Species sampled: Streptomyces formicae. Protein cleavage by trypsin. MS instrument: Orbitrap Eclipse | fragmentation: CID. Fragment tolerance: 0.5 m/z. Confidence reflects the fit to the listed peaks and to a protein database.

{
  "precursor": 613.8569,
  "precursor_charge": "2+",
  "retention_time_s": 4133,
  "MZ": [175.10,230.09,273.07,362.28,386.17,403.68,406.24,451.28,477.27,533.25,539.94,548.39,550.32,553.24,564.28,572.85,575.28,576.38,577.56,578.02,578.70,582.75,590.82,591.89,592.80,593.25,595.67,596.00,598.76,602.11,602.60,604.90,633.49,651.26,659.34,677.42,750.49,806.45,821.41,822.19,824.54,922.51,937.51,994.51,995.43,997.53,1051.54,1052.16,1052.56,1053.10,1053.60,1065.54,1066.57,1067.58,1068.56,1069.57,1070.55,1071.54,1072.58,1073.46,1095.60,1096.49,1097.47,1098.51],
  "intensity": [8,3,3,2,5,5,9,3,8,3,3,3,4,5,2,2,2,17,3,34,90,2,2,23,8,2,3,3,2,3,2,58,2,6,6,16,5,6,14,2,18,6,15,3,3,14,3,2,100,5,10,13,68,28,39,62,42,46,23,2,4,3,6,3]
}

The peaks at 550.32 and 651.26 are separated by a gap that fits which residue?
The two peaks differ by 100.94; this matches threonine (T), residue mass 101.05.

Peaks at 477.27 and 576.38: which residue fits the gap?
The spacing of 99.11 matches valine (V), whose residue mass is 99.07.

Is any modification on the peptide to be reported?
Yes, the peptide carries a TMTpro tag on the N-terminus.

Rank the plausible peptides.
(tmtpro)-TAVTFLDR 99%

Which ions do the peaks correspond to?
  175.10 y(1)
  550.32 y(4)
  651.26 y(5)
  750.49 y(6)
  821.41 y(7)
  406.24 b(1)
  477.27 b(2)
  576.38 b(3)
  677.42 b(4)
  824.54 b(5)
  937.51 b(6)
  1052.56 b(7)
  273.07 y(2)-NH3
  386.17 y(3)-NH3
  533.25 y(4)-NH3
  659.34 b(4)-H2O
  806.45 b(5)-H2O
  548.39 a(3)
  604.90 parent-H2O 2+
  577.56 b(3) isotope

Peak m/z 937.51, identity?
The signal at m/z 937.51 corresponds to b(6), namely the first 6 residues (TAVTFL), charge 1+.